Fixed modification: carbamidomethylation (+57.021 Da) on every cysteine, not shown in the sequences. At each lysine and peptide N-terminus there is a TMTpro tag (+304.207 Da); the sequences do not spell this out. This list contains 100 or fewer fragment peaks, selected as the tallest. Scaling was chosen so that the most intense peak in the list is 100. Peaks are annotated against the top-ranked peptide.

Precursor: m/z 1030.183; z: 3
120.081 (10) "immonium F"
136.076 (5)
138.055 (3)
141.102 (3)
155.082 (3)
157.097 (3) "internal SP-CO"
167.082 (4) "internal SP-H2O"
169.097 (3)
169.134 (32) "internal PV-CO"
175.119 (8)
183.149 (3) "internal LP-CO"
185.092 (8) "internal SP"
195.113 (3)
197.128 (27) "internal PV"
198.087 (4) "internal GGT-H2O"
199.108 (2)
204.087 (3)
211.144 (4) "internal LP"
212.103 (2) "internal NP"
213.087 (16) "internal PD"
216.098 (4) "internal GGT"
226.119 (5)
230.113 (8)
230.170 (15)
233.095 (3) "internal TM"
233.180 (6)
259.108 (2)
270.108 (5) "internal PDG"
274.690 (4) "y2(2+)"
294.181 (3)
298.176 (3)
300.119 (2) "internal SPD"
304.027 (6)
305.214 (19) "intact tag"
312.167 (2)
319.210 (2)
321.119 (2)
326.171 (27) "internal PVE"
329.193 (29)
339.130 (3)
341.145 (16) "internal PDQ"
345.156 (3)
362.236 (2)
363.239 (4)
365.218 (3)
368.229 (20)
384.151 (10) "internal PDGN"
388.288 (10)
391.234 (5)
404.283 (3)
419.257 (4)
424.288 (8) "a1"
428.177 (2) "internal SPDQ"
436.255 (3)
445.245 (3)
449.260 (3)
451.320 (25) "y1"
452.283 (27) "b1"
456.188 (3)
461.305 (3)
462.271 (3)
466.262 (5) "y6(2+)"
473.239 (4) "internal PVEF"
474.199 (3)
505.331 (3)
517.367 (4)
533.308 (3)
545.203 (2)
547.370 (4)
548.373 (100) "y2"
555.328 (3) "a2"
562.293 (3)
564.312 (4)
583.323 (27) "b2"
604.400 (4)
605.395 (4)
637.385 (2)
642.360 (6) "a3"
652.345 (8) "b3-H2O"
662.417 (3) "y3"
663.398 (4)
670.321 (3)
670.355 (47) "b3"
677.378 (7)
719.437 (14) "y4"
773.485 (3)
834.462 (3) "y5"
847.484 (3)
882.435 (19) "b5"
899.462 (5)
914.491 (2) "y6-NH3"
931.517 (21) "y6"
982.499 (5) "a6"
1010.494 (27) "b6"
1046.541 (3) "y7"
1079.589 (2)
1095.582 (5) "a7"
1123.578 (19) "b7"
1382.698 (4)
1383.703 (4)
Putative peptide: FMSPDQLPVEFGGTMTDPDGNPK (0.99)
Modifications: only the fixed ones
Formula: C124[13C]14H212N28[15N]4O43S2
Matched intensity: 69%
Cleavages seen: 13 of 22
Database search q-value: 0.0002
Precursor neutral mass: 3087.527 Da
Residues whose order the peaks leave open: P4-D5, P8-T16

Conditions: The sample analysed here came from Rattus norvegicus. Recorded for this sample: strain: Wistar (RjHan:WI), male; material: liver; fraction: 2. The protease used was trypsin. Instrument: Q Exactive HF; fragmentation: HCD.